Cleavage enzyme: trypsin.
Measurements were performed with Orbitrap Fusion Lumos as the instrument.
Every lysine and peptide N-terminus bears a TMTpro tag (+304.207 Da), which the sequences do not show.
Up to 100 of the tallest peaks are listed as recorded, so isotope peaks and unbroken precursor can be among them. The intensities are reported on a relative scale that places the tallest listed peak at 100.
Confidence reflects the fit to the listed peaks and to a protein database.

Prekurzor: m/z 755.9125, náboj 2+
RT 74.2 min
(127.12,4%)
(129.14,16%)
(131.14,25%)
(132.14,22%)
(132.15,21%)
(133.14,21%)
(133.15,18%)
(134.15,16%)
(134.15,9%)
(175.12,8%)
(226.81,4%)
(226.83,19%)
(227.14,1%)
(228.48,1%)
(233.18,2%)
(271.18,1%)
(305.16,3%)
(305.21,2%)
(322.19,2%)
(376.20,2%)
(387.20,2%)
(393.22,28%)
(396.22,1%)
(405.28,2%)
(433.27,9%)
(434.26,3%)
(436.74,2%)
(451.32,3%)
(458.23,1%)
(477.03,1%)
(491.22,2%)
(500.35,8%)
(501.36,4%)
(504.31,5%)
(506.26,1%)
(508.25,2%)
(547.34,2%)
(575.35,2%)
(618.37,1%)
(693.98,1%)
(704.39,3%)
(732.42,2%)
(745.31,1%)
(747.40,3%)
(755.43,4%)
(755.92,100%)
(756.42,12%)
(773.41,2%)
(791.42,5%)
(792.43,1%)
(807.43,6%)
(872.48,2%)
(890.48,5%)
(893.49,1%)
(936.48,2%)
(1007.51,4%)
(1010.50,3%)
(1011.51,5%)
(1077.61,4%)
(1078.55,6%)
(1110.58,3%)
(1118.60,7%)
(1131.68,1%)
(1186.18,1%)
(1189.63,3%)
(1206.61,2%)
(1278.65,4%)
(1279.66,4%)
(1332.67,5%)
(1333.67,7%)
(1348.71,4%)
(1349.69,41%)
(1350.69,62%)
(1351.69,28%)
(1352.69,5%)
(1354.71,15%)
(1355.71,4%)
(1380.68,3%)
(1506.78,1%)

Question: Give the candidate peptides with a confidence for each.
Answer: QAAESVIDAFR
Reliability: high, 99%
Other contenders: -

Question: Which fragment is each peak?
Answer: 393.22 (y3), 131.14 (reporter ion), 132.14 (reporter ion), 133.14 (reporter ion), 132.15 (reporter ion), 133.15 (reporter ion), 134.15 (reporter ion), 129.14 (reporter ion), 433.27 (b1), 134.15 (reporter ion), 175.12 (y1), 1118.60 (b8), 807.43 (y7), 1078.55 (y10), 791.42 (b5), 504.31 (b2), 890.48 (b6), 127.12 (reporter ion), 1007.51 (y9), 704.39 (b4), 747.40 (precursor-17^2+), 305.16 (y2-17), 1189.63 (b9), 575.35 (b3), 872.48 (b6-18), 305.21 (cleaved tag), 376.20 (y3-17), 936.48 (y8), 508.25 (y4), 405.28 (a1), 322.19 (y2), 773.41 (b5-18), 491.22 (y4-17), 792.43 (b5 isotope)
Likely co-fragmented peptide: ELANYDVILR (2+, m/z 755.43): 500.35 (y4), 547.34 (b2), 618.37 (b3), 732.42 (b4), 1010.50 (b6)